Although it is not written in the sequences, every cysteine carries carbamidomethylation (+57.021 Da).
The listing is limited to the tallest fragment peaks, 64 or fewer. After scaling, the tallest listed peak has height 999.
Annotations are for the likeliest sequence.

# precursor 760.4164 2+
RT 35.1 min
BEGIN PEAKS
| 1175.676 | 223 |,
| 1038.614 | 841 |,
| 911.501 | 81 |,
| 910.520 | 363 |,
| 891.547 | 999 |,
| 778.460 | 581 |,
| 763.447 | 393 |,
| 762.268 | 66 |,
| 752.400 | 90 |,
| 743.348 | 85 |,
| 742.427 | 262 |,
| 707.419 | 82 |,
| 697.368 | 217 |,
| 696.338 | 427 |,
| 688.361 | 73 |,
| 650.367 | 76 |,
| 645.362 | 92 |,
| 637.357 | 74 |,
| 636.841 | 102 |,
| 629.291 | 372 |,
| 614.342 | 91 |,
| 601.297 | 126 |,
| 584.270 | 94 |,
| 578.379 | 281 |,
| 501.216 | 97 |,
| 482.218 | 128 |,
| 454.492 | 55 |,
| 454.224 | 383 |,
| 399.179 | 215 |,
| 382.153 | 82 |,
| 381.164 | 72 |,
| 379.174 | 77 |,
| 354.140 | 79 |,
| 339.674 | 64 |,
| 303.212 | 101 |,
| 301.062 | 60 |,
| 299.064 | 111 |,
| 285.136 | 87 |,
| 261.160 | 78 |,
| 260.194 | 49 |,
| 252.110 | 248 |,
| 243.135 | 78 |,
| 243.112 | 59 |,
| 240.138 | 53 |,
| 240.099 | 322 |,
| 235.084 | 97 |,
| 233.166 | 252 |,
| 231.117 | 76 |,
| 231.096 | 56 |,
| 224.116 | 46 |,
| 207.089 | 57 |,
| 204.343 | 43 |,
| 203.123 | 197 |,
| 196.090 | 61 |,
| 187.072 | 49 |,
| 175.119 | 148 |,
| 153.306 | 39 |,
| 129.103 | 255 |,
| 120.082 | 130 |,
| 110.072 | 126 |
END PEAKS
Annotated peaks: y2 at 303.212, y4 at 578.379, y5 at 707.419, y6 at 778.460, y7 at 891.547, y8 at 1038.614, y9 at 1175.676, y10^2+ at 645.362, b2 at 231.117, b4 at 482.218, b5 at 629.291, y1-18 at 129.103, y10-17^2+ at 636.841, a2 at 203.123, a4 at 454.224, a5 at 601.297, int NH-28 at 224.116, int FI-28 at 233.166, int NH at 252.110, int FI at 261.160, int HF at 285.136, int NHF at 399.179, immonium H at 110.072, immonium F at 120.082
Peptide call: MVNHFIAEFKRK
Conf.: 0.99
PTMs: none
Elemental formula: C70H110N20O16S
Monoisotopic mass: 1518.8129 Da
Explained intensity: 59%
Protein's organism: Homo sapiens

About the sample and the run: Biological source: Homo sapiens. The protease here was trypsin. Fragmentation mode: HCD.